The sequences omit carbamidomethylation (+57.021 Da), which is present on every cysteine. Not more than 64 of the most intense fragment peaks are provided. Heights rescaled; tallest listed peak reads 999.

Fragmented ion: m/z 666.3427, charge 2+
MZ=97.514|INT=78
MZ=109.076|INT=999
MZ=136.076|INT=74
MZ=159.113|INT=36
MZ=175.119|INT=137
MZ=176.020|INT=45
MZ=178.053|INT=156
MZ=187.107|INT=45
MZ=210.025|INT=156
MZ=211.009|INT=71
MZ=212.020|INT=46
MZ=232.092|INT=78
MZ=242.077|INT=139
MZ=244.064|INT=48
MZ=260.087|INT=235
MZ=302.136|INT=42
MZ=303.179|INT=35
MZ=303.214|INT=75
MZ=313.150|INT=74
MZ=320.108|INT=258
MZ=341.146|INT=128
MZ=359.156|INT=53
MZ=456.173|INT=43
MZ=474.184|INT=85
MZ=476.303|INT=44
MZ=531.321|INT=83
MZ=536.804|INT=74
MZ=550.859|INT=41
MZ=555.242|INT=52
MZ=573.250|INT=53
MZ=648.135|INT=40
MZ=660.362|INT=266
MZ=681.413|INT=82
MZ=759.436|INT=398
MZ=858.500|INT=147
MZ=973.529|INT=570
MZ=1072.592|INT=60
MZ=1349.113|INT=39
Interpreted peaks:
175.119,y1
303.214,y2
531.321,y4
660.362,y5
759.436,y6
858.500,y7
973.529,y8
1072.592,y9
536.804,y9 2+
260.087,b3
359.156,b4
474.184,b5
573.250,b6
242.077,b3-H2O
341.146,b4-H2O
456.173,b5-H2O
555.242,b6-H2O
232.092,a3
159.113,SV-CO internal
187.107,SV internal
302.136,SVD internal
Peptide matches: {"DGSVDVVEEVKR": "very high, 99%"}
Elemental formula: C55H94N16O22 | Intensity explained: 55% | Backbone bonds with an ion: 8 of 11 | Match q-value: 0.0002 | Observed mass: 1330.671 Da

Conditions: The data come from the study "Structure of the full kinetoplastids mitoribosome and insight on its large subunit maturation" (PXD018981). The study's record names Leishmania tarentolae and Trypanosoma cruzi cruzi. The enzyme used for digestion was trypsin. Which instrument? Q Exactive.